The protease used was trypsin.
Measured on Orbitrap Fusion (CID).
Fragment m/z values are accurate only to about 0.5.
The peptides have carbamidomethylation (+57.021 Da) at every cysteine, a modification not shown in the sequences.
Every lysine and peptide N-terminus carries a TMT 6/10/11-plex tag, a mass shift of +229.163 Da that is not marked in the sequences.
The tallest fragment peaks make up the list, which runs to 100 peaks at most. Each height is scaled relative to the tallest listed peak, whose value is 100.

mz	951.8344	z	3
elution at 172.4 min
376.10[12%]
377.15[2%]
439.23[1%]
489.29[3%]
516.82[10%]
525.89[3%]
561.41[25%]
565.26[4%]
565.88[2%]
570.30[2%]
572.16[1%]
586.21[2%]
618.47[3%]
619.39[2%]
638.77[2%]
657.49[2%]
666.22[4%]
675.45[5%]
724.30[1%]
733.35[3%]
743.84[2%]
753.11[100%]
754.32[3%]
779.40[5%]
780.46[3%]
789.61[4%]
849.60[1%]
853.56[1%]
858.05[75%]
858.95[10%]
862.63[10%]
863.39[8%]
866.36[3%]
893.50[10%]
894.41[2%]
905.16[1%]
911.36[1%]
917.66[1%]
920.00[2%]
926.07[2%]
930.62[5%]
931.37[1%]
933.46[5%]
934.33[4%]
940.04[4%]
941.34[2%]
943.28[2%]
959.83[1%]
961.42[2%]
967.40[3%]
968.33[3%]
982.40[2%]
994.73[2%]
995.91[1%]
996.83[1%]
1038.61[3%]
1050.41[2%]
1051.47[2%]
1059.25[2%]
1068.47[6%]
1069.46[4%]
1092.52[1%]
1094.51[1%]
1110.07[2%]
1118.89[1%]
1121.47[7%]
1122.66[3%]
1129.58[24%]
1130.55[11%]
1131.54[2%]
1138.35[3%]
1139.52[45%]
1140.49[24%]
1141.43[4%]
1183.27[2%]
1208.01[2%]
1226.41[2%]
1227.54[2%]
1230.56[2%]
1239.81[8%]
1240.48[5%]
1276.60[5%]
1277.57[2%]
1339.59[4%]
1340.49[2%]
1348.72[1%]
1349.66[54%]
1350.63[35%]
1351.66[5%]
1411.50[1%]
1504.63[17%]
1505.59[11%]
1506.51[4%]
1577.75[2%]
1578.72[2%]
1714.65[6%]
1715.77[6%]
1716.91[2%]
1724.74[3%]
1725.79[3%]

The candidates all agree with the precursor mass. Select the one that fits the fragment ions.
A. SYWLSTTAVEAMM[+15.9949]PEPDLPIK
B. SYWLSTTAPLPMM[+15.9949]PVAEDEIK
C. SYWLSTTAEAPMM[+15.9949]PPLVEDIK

B; SYWLSTTAPLPMM[+15.9949]PVAEDEIK.

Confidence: 98%
Identified fragments: 376.10: y1, 377.15: y1 iso1, 489.29: y2, 516.82: y7^2+, 561.41: b8-18^2+, 565.26: y8^2+, 618.47: y3, 619.39: y3 iso1, 638.77: y9^2+, 675.45: b10^2+, 733.35: y4, 753.11: y11^2+, 779.40: b4, 858.05: y13^2+, 862.63: b13^2+ or y5, 866.36: b5, 893.50: y14^2+, 933.46: y6, 967.40: b6, 1068.47: b7, 1069.46: b7 iso1, 1121.47: b8-18, 1122.66: b8-18 iso1, 1129.58: y8, 1130.55: y8 iso1, 1139.52: b8, 1140.49: b8 iso1, 1276.60: y9, 1277.57: y9 iso1, 1349.66: b10, 1350.63: b10 iso1, 1504.63: y11, 1505.59: y11 iso1, 1577.75: b12, 1578.72: b12 iso1, 1724.74: b13, 1725.79: b13 iso1